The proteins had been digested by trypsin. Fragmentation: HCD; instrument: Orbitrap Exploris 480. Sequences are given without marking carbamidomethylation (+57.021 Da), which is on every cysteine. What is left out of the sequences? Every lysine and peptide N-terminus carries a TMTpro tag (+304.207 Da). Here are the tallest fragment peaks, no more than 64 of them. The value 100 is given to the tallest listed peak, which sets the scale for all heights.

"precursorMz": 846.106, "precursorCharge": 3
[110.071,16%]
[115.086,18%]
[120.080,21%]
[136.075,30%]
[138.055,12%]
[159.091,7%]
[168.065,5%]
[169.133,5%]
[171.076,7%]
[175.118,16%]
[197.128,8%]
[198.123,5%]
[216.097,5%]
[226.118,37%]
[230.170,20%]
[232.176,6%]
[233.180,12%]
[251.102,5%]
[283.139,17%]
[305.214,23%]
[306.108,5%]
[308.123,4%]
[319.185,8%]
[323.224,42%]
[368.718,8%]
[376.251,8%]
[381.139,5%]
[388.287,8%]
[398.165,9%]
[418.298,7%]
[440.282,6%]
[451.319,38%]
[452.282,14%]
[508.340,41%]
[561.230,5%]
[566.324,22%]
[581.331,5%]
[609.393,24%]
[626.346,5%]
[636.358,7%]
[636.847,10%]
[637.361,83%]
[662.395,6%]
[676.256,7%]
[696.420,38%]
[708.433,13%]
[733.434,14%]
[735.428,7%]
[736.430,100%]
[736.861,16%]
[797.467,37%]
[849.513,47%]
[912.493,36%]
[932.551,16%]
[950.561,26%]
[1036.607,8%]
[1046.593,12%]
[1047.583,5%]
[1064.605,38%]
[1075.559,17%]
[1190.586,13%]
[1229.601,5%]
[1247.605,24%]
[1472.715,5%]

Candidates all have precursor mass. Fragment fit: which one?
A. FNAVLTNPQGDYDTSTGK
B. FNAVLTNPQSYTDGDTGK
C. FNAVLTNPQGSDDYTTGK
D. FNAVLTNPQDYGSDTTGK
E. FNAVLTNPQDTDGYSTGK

FNAVLTNPQGDYDTSTGK, listed as A. Matched ions (b and y): 18 for A, 13 for B, 14 for C, 14 for D and 14 for E.

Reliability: 99%
Ion assignments:
- 120.08: imm. F
- 136.08: imm. Y
- 198.12: int. PQ-CO
- 216.10: int. TN
- 226.12: int. PQ
- 283.14: int. PQG
- 305.21: cleaved tag
- 398.17: int. PQGD
- 451.32: y(1)
- 452.28: b(1)
- 508.34: y(2)
- 561.23: int. PQGDY
- 566.32: b(2)
- 609.39: y(3)
- 637.36: b(3)
- 676.26: int. PQGDYD
- 696.42: y(4)
- 708.43: a(4)
- 736.43: b(4)
- 736.86: y(11)^2+
- 797.47: y(5)
- 849.51: b(5)
- 912.49: y(6)
- 932.55: b(6)-H2O
- 950.56: b(6)
- 1036.61: a(7)
- 1046.59: b(7)-H2O
- 1047.58: b(7)-NH3
- 1064.61: b(7)
- 1075.56: y(7)
- 1190.59: y(8)
- 1229.60: y(9)-H2O
- 1247.61: y(9)
- 1472.72: y(11)